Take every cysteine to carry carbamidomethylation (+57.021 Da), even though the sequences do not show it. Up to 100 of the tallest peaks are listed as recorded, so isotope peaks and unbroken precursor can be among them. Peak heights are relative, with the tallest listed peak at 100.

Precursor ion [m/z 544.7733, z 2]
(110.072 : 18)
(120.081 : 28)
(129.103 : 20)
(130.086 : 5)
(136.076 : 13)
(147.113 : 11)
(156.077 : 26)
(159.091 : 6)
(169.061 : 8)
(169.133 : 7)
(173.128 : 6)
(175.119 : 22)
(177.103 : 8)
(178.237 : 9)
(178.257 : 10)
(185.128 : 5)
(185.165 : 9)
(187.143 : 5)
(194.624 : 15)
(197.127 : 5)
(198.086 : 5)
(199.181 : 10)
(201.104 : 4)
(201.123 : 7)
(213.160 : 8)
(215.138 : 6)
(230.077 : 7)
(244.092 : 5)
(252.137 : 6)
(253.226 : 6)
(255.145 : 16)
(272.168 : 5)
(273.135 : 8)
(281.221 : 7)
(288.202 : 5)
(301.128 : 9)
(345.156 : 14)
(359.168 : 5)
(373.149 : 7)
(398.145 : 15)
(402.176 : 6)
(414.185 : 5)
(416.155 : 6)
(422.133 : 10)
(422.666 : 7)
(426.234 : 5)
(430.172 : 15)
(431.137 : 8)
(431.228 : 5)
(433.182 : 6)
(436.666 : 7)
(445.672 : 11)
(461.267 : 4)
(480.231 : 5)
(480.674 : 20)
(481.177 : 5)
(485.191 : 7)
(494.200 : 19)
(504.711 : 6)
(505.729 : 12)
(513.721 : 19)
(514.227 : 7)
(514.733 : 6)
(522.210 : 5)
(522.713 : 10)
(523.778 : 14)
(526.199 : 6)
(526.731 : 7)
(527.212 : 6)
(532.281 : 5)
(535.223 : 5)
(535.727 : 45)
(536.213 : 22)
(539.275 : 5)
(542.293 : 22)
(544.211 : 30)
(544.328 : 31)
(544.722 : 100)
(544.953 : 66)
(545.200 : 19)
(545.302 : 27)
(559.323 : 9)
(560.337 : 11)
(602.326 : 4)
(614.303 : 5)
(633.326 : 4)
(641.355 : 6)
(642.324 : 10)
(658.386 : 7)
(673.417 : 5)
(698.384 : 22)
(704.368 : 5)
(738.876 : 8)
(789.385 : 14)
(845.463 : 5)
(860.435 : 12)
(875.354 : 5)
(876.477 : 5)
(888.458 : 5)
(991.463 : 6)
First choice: EGGFGVSTVVH (99%)
Calculated mass: 1087.5298 Da
Share of listed intensity explained: 15%
Backbone bonds with an ion: 6 of 10
Order taken from the database: E1-G3, S7-V9
Ion assignments:
- y1, 156.077
- y2, 255.145
- y5, 542.293
- y6, 641.355
- y7, 698.384
- b3, 244.092
- b2-H2O, 169.061
- b4-H2O, 373.149
- b5-H2O, 430.172
- immonium H, 110.072
- immonium F, 120.081

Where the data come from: The material is from Moorella thermoacetica ATCC 39073. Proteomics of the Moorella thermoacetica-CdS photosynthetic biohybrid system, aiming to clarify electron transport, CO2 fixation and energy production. The digesting enzyme was trypsin. Run on Orbitrap Fusion Lumos, fragmented with HCD.